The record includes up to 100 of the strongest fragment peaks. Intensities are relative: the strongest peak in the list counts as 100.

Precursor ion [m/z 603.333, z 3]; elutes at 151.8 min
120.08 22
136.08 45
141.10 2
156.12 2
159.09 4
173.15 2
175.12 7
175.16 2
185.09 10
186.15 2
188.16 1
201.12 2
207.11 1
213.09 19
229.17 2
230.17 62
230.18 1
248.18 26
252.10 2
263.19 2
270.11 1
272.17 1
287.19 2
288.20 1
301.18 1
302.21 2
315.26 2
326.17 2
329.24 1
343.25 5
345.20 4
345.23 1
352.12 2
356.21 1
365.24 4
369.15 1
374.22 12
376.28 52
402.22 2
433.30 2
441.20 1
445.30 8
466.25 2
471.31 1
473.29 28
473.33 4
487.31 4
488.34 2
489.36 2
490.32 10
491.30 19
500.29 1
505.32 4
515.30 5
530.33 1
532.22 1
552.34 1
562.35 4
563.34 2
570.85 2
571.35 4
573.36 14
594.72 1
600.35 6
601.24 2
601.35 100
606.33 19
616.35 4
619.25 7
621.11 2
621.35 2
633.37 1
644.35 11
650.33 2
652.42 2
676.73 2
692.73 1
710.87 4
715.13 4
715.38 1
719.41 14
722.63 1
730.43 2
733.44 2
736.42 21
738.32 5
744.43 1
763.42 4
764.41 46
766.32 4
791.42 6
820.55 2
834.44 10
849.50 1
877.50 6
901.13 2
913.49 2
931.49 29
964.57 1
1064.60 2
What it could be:
* [TMT6plex]-GSVQYLPDLDDK[TMT6plex] - 0.99
Calculated mass: 1806.9769 Da
Intensity explained: 68%
Protein: Fetuin-B (FETUB, Q9UGM5)
Order not fixed by the main ion series: none
Fragment ions: imm(Y) at 136.08; int(PD-CO) at 185.09; int(PD) at 213.09; whole tag at 230.17; b1 at 287.19; int(LPD) at 326.17; b2 at 374.22; y1 at 376.28; int(PDLD) at 441.20; a3 at 445.30; y6++ at 466.25; b3 at 473.29; y2 at 491.30; a4 at 573.36; b4 at 601.35; y3 at 606.33; y4 at 719.41; a5 at 736.42; b5 at 764.41; y5 at 834.44; a6 at 849.50; b6 at 877.50; y6-H2O at 913.49; y6 at 931.49

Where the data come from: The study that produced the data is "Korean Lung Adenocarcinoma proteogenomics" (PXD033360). Species sampled: Homo sapiens. Cryo-pulverized tissue lysed in 8 M urea, reduced, alkylated, LysC/trypsin digested, TMT 10-plex labelled, high-pH reversed-phase fractionated (24 fractions), nanoLC C18 50 cm, 180 min gradient, Q Exactive DDA HCD. Enzyme: trypsin. These are HCD spectra acquired on Q Exactive.